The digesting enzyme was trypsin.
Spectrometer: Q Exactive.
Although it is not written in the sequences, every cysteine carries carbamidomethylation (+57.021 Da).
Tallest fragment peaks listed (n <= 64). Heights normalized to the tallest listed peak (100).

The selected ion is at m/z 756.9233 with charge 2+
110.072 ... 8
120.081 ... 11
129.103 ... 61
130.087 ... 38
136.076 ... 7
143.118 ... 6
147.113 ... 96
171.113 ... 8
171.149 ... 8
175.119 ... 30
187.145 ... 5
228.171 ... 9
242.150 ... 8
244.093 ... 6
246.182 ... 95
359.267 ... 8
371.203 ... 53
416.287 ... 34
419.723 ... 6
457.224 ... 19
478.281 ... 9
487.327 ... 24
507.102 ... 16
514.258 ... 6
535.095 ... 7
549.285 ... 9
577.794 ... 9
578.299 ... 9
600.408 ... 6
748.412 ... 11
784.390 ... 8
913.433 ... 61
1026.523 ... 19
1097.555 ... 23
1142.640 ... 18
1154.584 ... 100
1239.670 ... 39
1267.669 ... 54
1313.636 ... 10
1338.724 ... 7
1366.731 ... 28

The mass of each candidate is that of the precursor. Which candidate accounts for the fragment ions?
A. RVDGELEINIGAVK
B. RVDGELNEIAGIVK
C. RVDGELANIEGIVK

B fits best. Matched b and y ions: 8 for A, 18 for B and 12 for C.

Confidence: 99%
Labelled peaks:
129.103 y1-H2O
130.087 y1-NH3
143.118 int(GI-CO)
147.113 y1
171.113 int(GI)
228.171 y2-H2O
242.150 int(IAG)
244.093 int(NE)
246.182 y2
359.267 y3
371.203 b3
416.287 y4
457.224 b8(2+)
487.327 y5
549.285 b10(2+)
577.794 b11(2+)
578.299 b11(2+) M+1
600.408 y6
748.412 precursor-NH3(2+)
784.390 b7
913.433 b8
1026.523 b9
1097.555 b10
1142.640 y11
1154.584 b11
1239.670 y12-H2O
1267.669 b12
1338.724 y13-H2O
1366.731 b13